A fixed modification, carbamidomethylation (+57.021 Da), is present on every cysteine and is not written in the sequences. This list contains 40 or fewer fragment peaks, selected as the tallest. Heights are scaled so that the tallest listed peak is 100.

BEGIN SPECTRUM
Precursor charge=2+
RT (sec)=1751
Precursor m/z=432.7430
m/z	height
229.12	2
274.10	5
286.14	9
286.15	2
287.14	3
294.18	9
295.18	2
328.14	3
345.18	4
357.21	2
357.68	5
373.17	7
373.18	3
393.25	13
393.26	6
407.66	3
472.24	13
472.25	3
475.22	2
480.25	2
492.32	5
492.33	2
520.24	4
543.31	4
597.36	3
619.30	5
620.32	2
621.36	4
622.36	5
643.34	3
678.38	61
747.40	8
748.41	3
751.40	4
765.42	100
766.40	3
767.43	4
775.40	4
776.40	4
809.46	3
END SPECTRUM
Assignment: VSGEVVFK
Probability correct: 0.99
Formula: C40H65N9O12 | Precursor error: -4.4 ppm | Intensity explained: 69% | Backbone bonds with an ion: 6 of 7 | Source protein: pyruvate, phosphate dikinase (NEF87_001511, A0ABY6HRP1) | Neutral mass: 863.471 Da | Order not shown by the fragments: F7-K8
Marked peaks: 229.12 is internal EV | 274.10 is internal SGE | 294.18 is y2 | 345.18 is a4 | 373.18 is b4 | 393.25 is y3 | 472.24 is b5 | 492.32 is y4 | 621.36 is y5 | 678.38 is y6 | 747.40 is y7-H2O | 765.42 is y7

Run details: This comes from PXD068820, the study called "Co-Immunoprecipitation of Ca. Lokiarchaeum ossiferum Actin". The origin of the sample is Candidatus Lokiarchaeum ossiferum. The sample: material: formaldehyde-crosslinked cell lysate; treatment: anti-Lokiactin antibody pull-down; extract: immunoprecipitation, on-bead digest. Proteins were digested with trypsin. Which instrument? timsTOF HT.